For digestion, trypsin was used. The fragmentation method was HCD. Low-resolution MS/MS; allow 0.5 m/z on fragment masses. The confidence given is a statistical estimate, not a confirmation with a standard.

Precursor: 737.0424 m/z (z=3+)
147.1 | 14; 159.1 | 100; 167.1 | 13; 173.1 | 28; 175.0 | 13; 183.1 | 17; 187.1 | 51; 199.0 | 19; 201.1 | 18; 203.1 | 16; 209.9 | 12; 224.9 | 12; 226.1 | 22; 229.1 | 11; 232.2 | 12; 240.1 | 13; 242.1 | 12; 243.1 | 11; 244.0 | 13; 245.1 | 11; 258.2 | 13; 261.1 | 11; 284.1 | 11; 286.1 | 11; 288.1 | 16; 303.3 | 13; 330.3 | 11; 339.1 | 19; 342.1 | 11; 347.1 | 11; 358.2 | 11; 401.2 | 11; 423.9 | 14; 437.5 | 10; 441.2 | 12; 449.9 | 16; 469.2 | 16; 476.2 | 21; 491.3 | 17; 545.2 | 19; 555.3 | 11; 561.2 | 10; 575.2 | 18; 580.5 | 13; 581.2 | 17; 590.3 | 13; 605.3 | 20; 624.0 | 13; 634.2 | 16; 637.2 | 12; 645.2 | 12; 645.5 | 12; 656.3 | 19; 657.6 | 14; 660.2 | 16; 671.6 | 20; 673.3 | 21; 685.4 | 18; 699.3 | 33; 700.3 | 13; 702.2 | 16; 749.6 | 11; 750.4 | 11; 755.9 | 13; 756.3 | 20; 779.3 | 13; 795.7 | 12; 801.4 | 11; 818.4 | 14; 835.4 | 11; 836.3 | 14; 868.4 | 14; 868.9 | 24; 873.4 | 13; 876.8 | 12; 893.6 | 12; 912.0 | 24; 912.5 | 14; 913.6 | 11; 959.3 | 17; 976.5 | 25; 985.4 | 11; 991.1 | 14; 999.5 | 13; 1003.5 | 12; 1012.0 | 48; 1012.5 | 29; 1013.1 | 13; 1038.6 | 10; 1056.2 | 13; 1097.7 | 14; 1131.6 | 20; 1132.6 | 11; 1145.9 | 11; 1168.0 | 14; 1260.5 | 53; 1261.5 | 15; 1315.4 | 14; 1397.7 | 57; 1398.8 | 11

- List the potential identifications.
  SVAESPQLHEEESLKEQLR
How sure: 0.99

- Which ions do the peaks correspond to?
  159.1 = a2, 175.0 = y1, 187.1 = b2, 240.1 = b3-18, 288.1 = y2, 545.2 = y4, 656.3 = y5-17, 673.3 = y5, 699.3 = b7 or y11^2, 755.9 = y12^2, 868.9 = y14^2, 873.4 = y7, 912.0 = y15^2, 976.5 = y16^2, 1012.0 = y17^2, 1131.6 = y9, 1132.6 = y9 13C, 1260.5 = y10, 1261.5 = y10 13C, 1397.7 = y11, 1398.8 = y11 13C

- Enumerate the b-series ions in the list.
  b2.

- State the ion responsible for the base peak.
  The peak at m/z 159.1 is assigned to a2, which represents the first 2 residues (SV), charge 1+, minus CO.